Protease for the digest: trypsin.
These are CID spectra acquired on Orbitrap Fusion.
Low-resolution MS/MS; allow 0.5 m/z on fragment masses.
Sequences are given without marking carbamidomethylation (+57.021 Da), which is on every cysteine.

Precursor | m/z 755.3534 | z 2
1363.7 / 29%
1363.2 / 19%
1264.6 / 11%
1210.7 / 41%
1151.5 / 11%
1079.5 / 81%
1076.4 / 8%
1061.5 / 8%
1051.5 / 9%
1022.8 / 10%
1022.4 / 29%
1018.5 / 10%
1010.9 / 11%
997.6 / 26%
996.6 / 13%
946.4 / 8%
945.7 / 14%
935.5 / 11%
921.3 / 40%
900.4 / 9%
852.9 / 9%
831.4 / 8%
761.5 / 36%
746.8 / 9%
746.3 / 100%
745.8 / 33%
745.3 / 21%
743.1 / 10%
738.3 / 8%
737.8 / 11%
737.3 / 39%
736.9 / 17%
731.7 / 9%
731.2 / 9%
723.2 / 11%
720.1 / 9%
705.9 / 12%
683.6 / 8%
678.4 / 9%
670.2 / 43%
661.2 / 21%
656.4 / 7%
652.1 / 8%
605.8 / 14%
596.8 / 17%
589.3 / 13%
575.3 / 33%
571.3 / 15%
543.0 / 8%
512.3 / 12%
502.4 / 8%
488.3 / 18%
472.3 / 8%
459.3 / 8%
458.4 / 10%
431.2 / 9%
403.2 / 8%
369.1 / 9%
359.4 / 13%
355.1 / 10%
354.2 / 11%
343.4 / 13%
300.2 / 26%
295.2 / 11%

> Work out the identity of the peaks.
{"746.3": "p-H2O++", "1079.5": "y9", "670.2": "y11++", "1210.7": "y10", "921.3": "y7", "761.5": "y6", "575.3": "y5", "1022.4": "y8 or b9", "1363.7": "b12", "300.2": "b3", "488.3": "y4 or b5", "571.3": "b6-H2O", "605.8": "y10++", "589.3": "b6", "359.4": "y3", "705.9": "y12++", "935.5": "b8", "1151.5": "b10", "1264.6": "b11", "731.2": "b7-H2O", "431.2": "b4", "1061.5": "y9-H2O", "403.2": "a4"}

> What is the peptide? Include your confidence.
VAEMGTCWSELVK
ID confidence: very high